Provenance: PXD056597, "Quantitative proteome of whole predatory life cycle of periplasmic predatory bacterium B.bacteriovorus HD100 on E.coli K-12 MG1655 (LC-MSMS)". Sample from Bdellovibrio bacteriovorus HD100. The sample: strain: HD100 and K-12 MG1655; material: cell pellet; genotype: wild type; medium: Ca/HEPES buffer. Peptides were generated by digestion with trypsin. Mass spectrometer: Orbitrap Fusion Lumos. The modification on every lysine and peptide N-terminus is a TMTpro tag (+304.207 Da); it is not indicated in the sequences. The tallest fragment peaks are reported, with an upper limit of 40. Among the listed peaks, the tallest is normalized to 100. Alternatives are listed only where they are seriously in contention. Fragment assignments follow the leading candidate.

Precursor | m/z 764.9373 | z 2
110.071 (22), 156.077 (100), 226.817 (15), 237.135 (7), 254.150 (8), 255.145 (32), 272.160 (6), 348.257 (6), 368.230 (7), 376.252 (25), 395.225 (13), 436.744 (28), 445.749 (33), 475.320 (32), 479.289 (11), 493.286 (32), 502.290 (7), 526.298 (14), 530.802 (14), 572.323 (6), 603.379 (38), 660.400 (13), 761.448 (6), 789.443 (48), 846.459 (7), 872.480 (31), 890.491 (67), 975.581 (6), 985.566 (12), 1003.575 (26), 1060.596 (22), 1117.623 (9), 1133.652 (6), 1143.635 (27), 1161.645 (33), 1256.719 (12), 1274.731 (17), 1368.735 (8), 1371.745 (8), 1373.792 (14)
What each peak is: imm. H 110.071 | y(1) 156.077 | y(2)-H2O 237.135 | int. TIG-H2O 254.150 | y(2) 255.145 | int. TIG 272.160 | a(1) 348.257 | y(3) 368.230 | b(1) 376.252 | b(2) 475.320 | y(5) 526.298 | b(3) 603.379 | b(4) 660.400 | a(5) 761.448 | b(5) 789.443 | b(6)-H2O 872.480 | b(6) 890.491 | a(7) 975.581 | b(7)-H2O 985.566 | b(7) 1003.575 | b(8) 1060.596 | a(9) 1133.652 | b(9)-H2O 1143.635 | b(9) 1161.645 | b(10)-H2O 1256.719 | b(10) 1274.731 | b(11) 1373.792
First choice: AVQGETIGTLVH
Certainty: near certain
Next best: none found
Modifications: only the fixed ones | Formula: C61[13C]7H114N16[15N]2O21 | Precursor mass error: +1.2 ppm | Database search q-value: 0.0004 | Organism: Bdellovibrio bacteriovorus | Neutral mass: 1527.860 Da